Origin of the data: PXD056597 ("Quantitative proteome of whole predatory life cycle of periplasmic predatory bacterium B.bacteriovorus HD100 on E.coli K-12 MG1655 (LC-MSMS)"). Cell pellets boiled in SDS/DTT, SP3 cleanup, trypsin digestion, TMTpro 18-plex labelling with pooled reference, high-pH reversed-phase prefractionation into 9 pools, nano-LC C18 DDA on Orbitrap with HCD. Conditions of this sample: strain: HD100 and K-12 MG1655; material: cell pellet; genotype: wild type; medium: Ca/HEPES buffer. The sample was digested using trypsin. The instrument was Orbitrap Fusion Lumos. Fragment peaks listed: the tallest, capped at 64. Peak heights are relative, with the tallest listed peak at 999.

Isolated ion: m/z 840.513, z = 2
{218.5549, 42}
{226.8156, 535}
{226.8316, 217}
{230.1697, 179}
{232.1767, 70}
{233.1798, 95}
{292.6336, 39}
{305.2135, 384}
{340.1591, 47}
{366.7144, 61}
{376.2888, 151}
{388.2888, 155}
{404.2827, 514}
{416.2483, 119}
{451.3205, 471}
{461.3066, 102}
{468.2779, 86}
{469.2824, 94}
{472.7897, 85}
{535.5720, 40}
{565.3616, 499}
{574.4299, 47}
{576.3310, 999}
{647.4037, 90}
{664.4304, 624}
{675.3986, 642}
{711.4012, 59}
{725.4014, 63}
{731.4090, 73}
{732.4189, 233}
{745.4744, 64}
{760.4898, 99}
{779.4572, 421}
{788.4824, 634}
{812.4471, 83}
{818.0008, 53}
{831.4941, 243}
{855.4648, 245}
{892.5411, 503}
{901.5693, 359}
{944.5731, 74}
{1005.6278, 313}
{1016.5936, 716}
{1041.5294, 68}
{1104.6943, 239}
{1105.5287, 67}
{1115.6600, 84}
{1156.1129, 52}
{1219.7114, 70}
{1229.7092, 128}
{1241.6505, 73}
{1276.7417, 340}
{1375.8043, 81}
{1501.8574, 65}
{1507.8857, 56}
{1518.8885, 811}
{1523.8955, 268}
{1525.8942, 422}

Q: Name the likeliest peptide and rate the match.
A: (tmtpro)-VGDVILDVNK(tmtpro), probability 0.99

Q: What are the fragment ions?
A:
- 451.32: y1 +K(tmtpro)
- 565.36: y2 +N
- 664.43: y3 +V
- 779.46: y4 +D
- 892.54: y5 +L
- 1005.63: y6 +I
- 1104.69: y7 +V
- 1219.71: y8 +D
- 1276.74: y9 +G
- 404.28: b1 +(tmtpro)-V
- 461.31: b2 +G
- 576.33: b3 +D
- 675.40: b4 +V
- 788.48: b5 +I
- 901.57: b6 +L
- 1016.59: b7 +D
- 1115.66: b8 +V
- 1229.71: b9 +N
- 647.40: y3-NH3
- 376.29: a1
- 760.49: a5
- 305.21: tag ion
Probable co-eluting peptide: (tmtpro)-GEAIGVIAAQSIGEPGTQLTM(ox)R [z=3] - b5 732.42, b6 831.49, b7 944.57, y10 1105.53